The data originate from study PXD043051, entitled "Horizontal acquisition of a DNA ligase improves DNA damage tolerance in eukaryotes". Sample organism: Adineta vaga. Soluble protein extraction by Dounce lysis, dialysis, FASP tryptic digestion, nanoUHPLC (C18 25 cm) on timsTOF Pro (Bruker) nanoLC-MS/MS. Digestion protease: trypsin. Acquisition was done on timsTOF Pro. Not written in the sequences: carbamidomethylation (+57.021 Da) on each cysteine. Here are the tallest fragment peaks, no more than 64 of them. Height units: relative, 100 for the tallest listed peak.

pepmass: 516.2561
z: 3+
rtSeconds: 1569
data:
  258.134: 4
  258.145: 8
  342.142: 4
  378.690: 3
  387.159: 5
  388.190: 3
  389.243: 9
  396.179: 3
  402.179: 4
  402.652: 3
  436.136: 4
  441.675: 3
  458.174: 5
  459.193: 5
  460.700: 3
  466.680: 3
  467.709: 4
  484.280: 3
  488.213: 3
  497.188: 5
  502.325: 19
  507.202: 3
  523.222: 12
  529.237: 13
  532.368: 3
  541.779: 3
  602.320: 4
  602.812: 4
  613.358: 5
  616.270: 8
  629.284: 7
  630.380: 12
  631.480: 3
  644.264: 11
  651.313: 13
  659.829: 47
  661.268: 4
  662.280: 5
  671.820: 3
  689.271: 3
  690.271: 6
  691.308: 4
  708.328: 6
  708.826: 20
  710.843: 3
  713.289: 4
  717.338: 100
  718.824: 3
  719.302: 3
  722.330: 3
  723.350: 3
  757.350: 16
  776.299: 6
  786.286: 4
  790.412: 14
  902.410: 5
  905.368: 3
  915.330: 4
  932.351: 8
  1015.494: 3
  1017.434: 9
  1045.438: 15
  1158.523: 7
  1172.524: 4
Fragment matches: 258.145: y2-H2O+, 387.159: internal-DDR, 389.243: y3+, 402.179: internal-CQL, 459.193: b7++, 484.280: internal-QLIE, 502.325: y4+, 523.222: b8++, 529.237: internal-DREQ, 602.320: y9++, 613.358: y5-NH3+, 629.284: b5+, 630.380: y5+, 651.313: y10-NH3++, 659.829: y10++, 708.328: y11-H2O++, 708.826: y11-NH3++, 717.338: y11++, 757.350: b6+, 790.412: y6+, 1045.438: b8+, 1158.523: b9+
Suggested sequence: LDDREQCQLIEK
Match probability: 99%
Alternatives: none in contention
Chemical formula: C63H107N19O24S; Theoretical neutral mass: 1545.7457 Da; Bond coverage: 8 of 11; Precursor neutral mass: 1545.746 Da; Order taken from the database: R4-E5, I10-K12